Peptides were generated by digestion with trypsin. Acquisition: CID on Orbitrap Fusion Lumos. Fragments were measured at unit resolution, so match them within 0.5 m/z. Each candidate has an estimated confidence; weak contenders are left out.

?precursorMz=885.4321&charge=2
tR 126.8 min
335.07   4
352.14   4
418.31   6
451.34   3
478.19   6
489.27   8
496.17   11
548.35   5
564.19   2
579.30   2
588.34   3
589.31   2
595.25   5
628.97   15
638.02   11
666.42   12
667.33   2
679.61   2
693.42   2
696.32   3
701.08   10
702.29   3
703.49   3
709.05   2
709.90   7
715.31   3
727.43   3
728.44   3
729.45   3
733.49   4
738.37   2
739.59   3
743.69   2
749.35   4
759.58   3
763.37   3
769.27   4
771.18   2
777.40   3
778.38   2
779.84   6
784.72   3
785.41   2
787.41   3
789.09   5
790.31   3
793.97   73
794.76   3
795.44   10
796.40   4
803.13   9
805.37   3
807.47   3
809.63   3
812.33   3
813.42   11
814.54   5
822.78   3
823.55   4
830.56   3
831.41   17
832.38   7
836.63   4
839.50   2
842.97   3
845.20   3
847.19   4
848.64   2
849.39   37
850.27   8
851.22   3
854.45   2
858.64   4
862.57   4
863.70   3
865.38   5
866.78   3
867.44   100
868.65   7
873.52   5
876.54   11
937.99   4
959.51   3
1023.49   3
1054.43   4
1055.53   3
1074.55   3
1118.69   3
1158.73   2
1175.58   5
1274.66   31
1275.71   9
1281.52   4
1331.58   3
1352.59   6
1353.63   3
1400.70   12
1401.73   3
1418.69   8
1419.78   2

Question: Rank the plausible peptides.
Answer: (tmtpro)-IAPEDEDTVGSWF, 99%

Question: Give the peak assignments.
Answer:
m/z 352.14: y2
m/z 418.31: b1
m/z 478.19: y4-H2O
m/z 489.27: b2
m/z 496.17: y4
m/z 595.25: y5
m/z 696.32: y6
m/z 813.42: b5-NH3
m/z 814.54: b5-NH3 isotope
m/z 830.56: b5
m/z 876.54: parent-H2O(2+)
m/z 959.51: b6
m/z 1074.55: b7
m/z 1175.58: b8
m/z 1274.66: b9
m/z 1275.71: b9 isotope
m/z 1281.52: y11
m/z 1331.58: b10
m/z 1352.59: y12
m/z 1353.63: y12 isotope
m/z 1400.70: b11-H2O
m/z 1401.73: b11-H2O isotope
m/z 1418.69: b11
m/z 1419.78: b11 isotope

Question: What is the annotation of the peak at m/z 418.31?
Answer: Assignment for m/z 418.31: b1, i.e. the first residue (I), charge 1+.

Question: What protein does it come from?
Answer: G-protein coupled receptor-associated sorting protein 1 (Gprasp1, Q920R4), residues 800 to 812.

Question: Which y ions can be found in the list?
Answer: y2, y4, y5, y6, y11 and y12.